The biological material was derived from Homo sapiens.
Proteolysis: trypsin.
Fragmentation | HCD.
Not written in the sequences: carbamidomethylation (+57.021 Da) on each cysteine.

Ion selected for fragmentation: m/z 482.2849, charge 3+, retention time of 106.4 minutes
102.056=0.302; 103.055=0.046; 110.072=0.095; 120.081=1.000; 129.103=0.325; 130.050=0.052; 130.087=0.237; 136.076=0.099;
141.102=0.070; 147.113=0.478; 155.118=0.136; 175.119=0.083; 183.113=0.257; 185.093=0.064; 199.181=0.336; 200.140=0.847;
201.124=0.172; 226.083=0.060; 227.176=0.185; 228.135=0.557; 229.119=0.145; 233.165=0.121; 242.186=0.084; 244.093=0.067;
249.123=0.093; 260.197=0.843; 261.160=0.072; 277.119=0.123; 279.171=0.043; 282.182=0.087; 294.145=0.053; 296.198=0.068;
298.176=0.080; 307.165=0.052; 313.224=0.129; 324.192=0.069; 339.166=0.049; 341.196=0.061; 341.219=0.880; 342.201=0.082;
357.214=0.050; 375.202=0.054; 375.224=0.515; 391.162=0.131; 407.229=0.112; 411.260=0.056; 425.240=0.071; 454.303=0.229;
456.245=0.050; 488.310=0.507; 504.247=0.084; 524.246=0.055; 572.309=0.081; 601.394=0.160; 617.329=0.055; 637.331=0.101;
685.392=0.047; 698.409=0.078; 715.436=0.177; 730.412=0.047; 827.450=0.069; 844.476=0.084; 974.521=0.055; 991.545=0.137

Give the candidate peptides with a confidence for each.
NLLIFENLIDLK
Estimated probability: 0.99
Other possibilities: n/a

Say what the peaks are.
147.11 = y1, 260.20 = y2, 375.22 = y3, 488.31 = y4, 601.39 = y5, 715.44 = y6, 844.48 = y7, 991.55 = y8, 228.14 = b2, 341.22 = b3, 454.30 = b4, 730.41 = b6, 129.10 = y1-H2O, 130.09 = y1-NH3, 242.19 = y2-H2O, 357.21 = y3-H2O, 698.41 = y6-NH3, 827.45 = y7-NH3, 974.52 = y8-NH3, 324.19 = b3-NH3, 200.14 = a2, 313.22 = a3, 199.18 = int(LL-CO), 201.12 = int(ID-CO), 226.08 = int(EN-H2O), 227.18 = int(LL), 229.12 = int(ID), 233.17 = int(IF-CO), 244.09 = int(EN), 249.12 = int(FE-CO), 261.16 = int(IF), 277.12 = int(FE), 342.20 = int(LID), 391.16 = int(FEN), 456.25 = int(NLID), 504.25 = int(IFEN), 102.06 = E immonium, 120.08 = F immonium

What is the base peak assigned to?
The signal at m/z 120.081 corresponds to F immonium, namely the immonium ion of phenylalanine.